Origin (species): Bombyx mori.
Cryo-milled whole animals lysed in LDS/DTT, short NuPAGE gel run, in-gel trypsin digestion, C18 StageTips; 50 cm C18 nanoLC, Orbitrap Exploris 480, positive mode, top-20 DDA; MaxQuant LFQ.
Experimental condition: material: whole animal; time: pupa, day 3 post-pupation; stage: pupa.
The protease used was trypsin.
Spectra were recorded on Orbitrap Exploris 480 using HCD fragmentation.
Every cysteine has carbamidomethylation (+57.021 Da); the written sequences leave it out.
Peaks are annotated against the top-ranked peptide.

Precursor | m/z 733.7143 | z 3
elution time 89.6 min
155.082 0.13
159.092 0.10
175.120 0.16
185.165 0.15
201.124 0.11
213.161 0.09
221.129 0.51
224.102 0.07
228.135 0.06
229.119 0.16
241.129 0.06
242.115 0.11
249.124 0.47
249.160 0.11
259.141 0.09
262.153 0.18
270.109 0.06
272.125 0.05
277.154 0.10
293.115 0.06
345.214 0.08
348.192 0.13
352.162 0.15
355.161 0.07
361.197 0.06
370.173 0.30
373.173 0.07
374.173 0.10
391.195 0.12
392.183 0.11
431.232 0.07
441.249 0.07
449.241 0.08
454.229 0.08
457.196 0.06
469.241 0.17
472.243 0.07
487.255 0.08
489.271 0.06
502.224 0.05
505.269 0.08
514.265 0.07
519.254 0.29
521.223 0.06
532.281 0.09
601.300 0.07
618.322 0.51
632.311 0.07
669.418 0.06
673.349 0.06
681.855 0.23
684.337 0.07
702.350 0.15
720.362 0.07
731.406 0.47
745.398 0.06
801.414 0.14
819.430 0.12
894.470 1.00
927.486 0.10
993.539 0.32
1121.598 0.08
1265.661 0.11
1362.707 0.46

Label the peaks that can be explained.
| m/z | ion |
|---|---|
| 175.120 | y1 +R |
| 262.153 | y2 +S |
| 391.195 | y3 +E |
| 519.254 | y4 +Q |
| 618.322 | y5 +V |
| 731.406 | y6 +L |
| 894.470 | y7 +Y |
| 993.539 | y8 +V |
| 1121.598 | y9 +Q |
| 1265.661 | y11 +GS |
| 1362.707 | y12 +P |
| 681.855 | y12++ |
| 249.124 | b2 +TF |
| 348.192 | b3 +V |
| 449.241 | b4 +T |
| 502.224 | y4-NH3 |
| 601.300 | y5-NH3 |
| 673.349 | y12-NH3++ |
| 431.232 | b4-H2O |
| 532.281 | b5-H2O |
| 720.362 | b7-H2O |
| 819.430 | b8-H2O |
| 221.129 | a2 |
| 155.082 | PG internal |
| 185.165 | LV-CO internal |
| 201.124 | VT internal |
| 213.161 | LV internal |
| 224.102 | PGS-H2O internal |
| 228.135 | QV internal |
| 242.115 | PGS internal |
| 249.160 | YL-CO internal |
| 277.154 | YL internal |
| 370.173 | PGSQ internal |
| 469.241 | PGSQV internal |

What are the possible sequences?
TFVTTSTVPGSQVYLVQESR (confidence 99%)

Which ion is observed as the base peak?
Peak at m/z 894.470, assigned y7: the last 7 residues (YLVQESR), charge 1+.

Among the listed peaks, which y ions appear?
y1, y2, y3, y4, y5, y6, y7, y8, y9, y11 and y12.